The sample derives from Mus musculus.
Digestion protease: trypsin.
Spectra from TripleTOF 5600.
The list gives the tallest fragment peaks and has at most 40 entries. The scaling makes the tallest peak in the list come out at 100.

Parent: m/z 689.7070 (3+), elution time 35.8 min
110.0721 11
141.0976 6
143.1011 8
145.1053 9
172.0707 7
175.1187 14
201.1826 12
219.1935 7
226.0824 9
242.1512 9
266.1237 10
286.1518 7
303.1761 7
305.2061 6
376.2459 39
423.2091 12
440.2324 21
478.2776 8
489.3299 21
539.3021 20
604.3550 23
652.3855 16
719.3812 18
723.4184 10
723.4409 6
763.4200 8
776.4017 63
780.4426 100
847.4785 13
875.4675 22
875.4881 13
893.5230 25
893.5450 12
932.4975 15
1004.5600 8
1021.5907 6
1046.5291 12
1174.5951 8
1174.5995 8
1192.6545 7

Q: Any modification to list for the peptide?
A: Yes, the peptide bears an iTRAQ 8-plex tag on the N-terminus.

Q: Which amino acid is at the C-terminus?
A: Arginine [R].

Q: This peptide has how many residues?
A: Peptide length = 17 residues.

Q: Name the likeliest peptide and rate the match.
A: [iTRAQ8plex]-ALDDGVGNQLGALVHQR (0.99)

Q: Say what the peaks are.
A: 110.0721 (imm. H) | 172.0707 (int. GN) | 175.1187 (y1) | 266.1237 (int. HQ) | 286.1518 (y2-NH3) | 303.1761 (y2) | 376.2459 (b1) | 423.2091 (y3-NH3) | 440.2324 (y3) | 489.3299 (b2) | 539.3021 (y4) | 604.3550 (b3) | 652.3855 (y5) | 719.3812 (b4) | 723.4184 (y6) | 763.4200 (y7-NH3) | 776.4017 (b5) | 780.4426 (y7) | 847.4785 (a6) | 875.4675 (b6) | 893.5230 (y8) | 932.4975 (b7) | 1004.5600 (y9-NH3) | 1021.5907 (y9) | 1046.5291 (b8) | 1174.5995 (b9) | 1192.6545 (y11)

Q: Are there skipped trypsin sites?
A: No site was missed.